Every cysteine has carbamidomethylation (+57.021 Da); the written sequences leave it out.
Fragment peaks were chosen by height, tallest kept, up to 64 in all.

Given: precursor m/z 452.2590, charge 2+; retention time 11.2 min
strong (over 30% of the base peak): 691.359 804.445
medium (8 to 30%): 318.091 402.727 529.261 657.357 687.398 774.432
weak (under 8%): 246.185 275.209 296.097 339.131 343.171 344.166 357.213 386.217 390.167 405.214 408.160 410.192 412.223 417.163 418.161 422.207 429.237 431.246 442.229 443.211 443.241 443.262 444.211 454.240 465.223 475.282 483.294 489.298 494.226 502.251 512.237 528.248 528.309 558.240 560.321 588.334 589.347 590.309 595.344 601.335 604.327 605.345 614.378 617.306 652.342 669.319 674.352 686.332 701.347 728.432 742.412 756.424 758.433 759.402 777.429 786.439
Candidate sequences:
* VLSDDVKK | 99%
Modifications: none
Molecular formula: C39H70N10O14
Intensity explained: 47%
Cleavages seen: 5 of 7
Precursor neutral mass: 902.503 Da
Residues whose order the peaks leave open: D5-V6
Annotated peaks:
y2+ +KK: 275.209
y4+ +DV: 489.298
y5+ +D: 604.327
y6+ +S: 691.359
y7+ +L: 804.445
y7++: 402.727
y7-H2O+: 786.439
b5-H2O+: 512.237
parent-H2O++: 443.262
int(SDD): 318.091
int(SDDV): 417.163
Probably mixed in: KSVNVEVK, 2+, precursor 451.77. Ions: b5+ 528.309, y5+ 588.334, b6+ 657.357, y6+ 687.398, b7+ 756.424, y7+ 774.432

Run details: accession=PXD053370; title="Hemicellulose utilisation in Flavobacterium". Sample source (organism): Flavobacterium sp. F52. Experimental condition: strain: DSM2064 (UW101); material: whole cells; medium: minimal A medium with xyloglucan. Protein digestion was performed with trypsin. The instrument in this experiment was Orbitrap Fusion.